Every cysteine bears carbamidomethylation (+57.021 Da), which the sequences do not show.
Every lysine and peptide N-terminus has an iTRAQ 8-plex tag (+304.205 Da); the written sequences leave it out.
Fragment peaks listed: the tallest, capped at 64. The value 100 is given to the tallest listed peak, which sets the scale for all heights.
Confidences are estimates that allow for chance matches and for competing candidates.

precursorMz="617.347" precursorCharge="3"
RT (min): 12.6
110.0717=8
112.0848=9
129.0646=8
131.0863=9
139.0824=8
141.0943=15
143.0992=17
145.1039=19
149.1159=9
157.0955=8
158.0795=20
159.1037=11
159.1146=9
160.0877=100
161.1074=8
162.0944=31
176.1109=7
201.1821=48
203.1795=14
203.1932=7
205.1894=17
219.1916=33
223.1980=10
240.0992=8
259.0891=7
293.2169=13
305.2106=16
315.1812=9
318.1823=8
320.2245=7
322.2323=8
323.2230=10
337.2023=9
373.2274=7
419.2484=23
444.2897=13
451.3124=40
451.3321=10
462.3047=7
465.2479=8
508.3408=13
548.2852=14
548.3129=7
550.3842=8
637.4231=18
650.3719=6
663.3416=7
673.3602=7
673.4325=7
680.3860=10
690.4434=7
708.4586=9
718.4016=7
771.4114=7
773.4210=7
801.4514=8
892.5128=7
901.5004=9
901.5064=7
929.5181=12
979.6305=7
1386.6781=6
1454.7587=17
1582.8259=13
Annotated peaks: 451.3124: y1, 508.3408: y2, 680.3860: y4, 337.2023: b3++, 801.4514: b4, 929.5181: b5, 663.3416: b9-NH3++, 305.2106: cleaved tag
Proposed sequence: RPDQQLQGDGK
Estimated confidence: probable
PTMs: only the fixed ones | Molecular formula: C64[13C]14H132N24[15N]2O25 | Monoisotopic mass: 1849.0267 Da | Intensity explained: 13% | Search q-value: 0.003 | Observed mass: 1849.019 Da

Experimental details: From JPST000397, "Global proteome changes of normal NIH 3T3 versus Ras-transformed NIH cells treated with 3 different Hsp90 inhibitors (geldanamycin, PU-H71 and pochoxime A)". Species sampled: Mus musculus. Conditions of this sample: material: cultured fibroblast cells; time: 24 h treatment; medium: DMEM with 10% fetal bovine serum; mixed in run: normal NIH-3T3 and Ras-transformed NIH-3T3 cells treated with vehicle (DMSO), geldanamycin, PU-H71 or pochoxime A. enzyme=trypsin. Acquisition instrument: TripleTOF 5600.